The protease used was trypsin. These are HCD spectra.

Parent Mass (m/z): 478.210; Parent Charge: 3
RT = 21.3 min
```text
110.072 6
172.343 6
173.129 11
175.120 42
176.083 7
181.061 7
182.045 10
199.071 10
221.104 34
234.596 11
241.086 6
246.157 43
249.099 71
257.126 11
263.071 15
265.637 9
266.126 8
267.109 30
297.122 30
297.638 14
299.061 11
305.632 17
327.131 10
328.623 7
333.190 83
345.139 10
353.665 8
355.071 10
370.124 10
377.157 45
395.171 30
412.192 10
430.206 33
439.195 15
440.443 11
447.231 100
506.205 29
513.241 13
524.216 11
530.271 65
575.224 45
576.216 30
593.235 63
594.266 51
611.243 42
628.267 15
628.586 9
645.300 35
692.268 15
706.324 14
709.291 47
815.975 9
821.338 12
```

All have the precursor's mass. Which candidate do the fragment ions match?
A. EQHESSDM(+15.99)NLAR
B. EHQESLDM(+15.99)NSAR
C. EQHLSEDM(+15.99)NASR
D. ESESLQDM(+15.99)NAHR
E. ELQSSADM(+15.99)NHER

B fits best.

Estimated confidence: 0.99
Annotation: y1 175.12, y2 246.16, y3 333.19, y4 447.23, y5 594.27, y5^2+ 297.64, y6 709.29, b2 267.11, b3 395.17, b4 524.22, b5 611.24, y4-NH3 430.21, y5-CH4SO 530.27, y5-CH4SO^2+ 265.64, y6-CH4SO 645.30, y6-NH3 692.27, b2-H2O 249.10, b3-H2O 377.16, b4-H2O 506.21, b5-H2O 593.24, b5-H2O^2+ 297.12, b6-H2O 706.32, b6-H2O^2+ 353.67, b7-H2O 821.34, int. DM(+15.99) 263.07, int. HQ 266.13, int. QES-H2O 327.13, int. QES 345.14, imm(H) 110.07